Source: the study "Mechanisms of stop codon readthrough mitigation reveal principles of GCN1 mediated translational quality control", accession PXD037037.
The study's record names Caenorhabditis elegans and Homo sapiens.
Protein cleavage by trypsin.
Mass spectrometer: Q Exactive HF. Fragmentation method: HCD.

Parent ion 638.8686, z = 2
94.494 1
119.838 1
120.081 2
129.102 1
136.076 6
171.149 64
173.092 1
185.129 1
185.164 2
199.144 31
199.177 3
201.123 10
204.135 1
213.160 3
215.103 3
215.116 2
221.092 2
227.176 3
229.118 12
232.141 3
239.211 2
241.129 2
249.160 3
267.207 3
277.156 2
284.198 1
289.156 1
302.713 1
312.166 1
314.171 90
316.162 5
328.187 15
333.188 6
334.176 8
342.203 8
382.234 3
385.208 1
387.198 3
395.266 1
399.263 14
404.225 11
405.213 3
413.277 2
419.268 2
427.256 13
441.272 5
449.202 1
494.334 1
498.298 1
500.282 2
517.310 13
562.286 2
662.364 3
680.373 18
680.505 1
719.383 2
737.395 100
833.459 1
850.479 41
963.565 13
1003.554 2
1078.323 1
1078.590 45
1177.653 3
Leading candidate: VVDLIGYIATRG
Match confidence: 0.99
Elemental formula: C58H97N15O17; Calculated mass: 1275.7187 Da; Explained intensity: 93%; Bonds covered: 10 of 11; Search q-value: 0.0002; Residues whose order the peaks leave open: R11-G12
Identified fragments: 232.141 (y2); 333.188 (y3); 404.225 (y4); 517.310 (y5); 680.373 (y6); 737.395 (y7); 850.479 (y8); 963.565 (y9); 1078.590 (y10); 1177.653 (y11); 199.144 (b2); 314.171 (b3); 427.256 (b4); 215.116 (y2-17); 316.162 (y3-17); 387.198 (y4-17); 500.282 (y5-17); 662.364 (y6-18); 719.383 (y7-18); 833.459 (y8-17); 171.149 (a2); 399.263 (a4); 173.092 (internal AT); 185.129 (internal IA); 201.123 (internal DL-28); 215.103 (internal VD); 221.092 (internal GY); 227.176 (internal LI); 229.118 (internal DL); 249.160 (internal YI-28); 277.156 (internal YI); 284.198 (internal LIG); 328.187 (internal VDL); 334.176 (internal IGY); 342.203 (internal DLI); 405.213 (internal GYIA); 441.272 (internal VDLI); 136.076 (Y immonium)